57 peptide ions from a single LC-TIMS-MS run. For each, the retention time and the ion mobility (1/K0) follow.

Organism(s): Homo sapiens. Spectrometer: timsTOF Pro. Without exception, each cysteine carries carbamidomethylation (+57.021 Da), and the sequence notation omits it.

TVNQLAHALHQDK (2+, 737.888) RT 27.8 min; 1/K0 = 1.080
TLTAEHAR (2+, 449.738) RT 0.1 min; 1/K0 = 0.811
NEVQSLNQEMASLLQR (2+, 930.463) RT 82.3 min; 1/K0 = 1.113
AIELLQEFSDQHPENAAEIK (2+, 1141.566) RT 70.2 min; 1/K0 = 1.289
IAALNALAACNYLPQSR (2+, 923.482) RT 72.9 min; 1/K0 = 1.145
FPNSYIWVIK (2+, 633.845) RT 76.7 min; 1/K0 = 0.919
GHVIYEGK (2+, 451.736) RT 10.4 min; 1/K0 = 0.830
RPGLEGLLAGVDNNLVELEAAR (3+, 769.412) RT 92.3 min; 1/K0 = 0.910
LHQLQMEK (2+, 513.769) RT 20.3 min; 1/K0 = 0.861
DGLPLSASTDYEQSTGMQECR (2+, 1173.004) RT 59.5 min; 1/K0 = 1.239
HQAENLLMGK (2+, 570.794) RT 28.2 min; 1/K0 = 0.915
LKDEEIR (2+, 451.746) RT 13.0 min; 1/K0 = 0.824
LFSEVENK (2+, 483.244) RT 31.8 min; 1/K0 = 0.820
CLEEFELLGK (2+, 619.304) RT 68.0 min; 1/K0 = 0.917
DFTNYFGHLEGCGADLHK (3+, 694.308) RT 62.7 min; 1/K0 = 0.947
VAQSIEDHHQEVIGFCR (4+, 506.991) RT 39.3 min; 1/K0 = 0.823
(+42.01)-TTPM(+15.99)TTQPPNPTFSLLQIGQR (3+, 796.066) RT 76.3 min; 1/K0 = 0.942
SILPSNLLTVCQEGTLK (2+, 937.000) RT 78.8 min; 1/K0 = 1.144
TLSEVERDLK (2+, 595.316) RT 43.2 min; 1/K0 = 0.958
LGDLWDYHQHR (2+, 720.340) RT 39.5 min; 1/K0 = 1.000
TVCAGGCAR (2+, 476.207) RT 3.0 min; 1/K0 = 0.790
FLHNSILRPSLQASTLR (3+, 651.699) RT 51.1 min; 1/K0 = 0.900
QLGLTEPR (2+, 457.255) RT 33.8 min; 1/K0 = 0.845
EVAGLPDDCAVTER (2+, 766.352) RT 45.7 min; 1/K0 = 1.021
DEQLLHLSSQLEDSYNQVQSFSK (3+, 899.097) RT 81.8 min; 1/K0 = 0.987
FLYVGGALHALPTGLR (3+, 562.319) RT 73.5 min; 1/K0 = 0.910
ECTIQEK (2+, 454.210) RT 6.2 min; 1/K0 = 0.817
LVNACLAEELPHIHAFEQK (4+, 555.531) RT 65.7 min; 1/K0 = 0.856
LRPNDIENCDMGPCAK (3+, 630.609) RT 38.6 min; 1/K0 = 0.812
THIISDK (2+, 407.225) RT 1.7 min; 1/K0 = 0.756
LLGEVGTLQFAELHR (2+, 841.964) RT 68.7 min; 1/K0 = 1.154
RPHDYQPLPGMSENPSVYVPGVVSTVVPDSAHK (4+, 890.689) RT 73.4 min; 1/K0 = 1.079
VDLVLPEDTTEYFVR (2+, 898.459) RT 83.8 min; 1/K0 = 1.138
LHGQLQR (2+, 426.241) RT 0.8 min; 1/K0 = 0.786
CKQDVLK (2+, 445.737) RT 1.0 min; 1/K0 = 0.845
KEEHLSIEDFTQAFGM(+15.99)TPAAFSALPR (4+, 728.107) RT 90.2 min; 1/K0 = 0.914
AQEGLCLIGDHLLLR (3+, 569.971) RT 73.9 min; 1/K0 = 0.874
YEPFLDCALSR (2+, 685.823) RT 63.9 min; 1/K0 = 0.999
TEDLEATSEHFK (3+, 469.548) RT 33.0 min; 1/K0 = 0.810
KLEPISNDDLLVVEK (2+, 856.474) RT 59.1 min; 1/K0 = 1.130
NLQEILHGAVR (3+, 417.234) RT 50.3 min; 1/K0 = 0.764
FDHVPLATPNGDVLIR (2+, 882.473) RT 64.4 min; 1/K0 = 1.139
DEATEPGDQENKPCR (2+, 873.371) RT 17.6 min; 1/K0 = 1.038
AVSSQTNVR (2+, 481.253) RT 8.1 min; 1/K0 = 0.815
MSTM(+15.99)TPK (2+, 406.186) RT 7.3 min; 1/K0 = 0.775
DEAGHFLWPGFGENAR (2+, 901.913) RT 70.4 min; 1/K0 = 1.130
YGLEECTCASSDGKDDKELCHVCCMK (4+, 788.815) RT 40.1 min; 1/K0 = 0.991
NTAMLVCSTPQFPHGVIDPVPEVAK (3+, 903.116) RT 77.3 min; 1/K0 = 1.045
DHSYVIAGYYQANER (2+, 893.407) RT 45.2 min; 1/K0 = 1.084
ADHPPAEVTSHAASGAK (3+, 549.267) RT 17.9 min; 1/K0 = 0.860
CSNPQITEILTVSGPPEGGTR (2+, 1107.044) RT 69.1 min; 1/K0 = 1.226
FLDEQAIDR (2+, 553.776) RT 43.4 min; 1/K0 = 0.885
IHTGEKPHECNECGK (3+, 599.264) RT 1.7 min; 1/K0 = 0.859
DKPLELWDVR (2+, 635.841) RT 58.7 min; 1/K0 = 0.947
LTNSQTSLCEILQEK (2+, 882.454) RT 61.3 min; 1/K0 = 1.129
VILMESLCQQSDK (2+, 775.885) RT 55.3 min; 1/K0 = 1.062
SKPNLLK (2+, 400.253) RT 10.0 min; 1/K0 = 0.802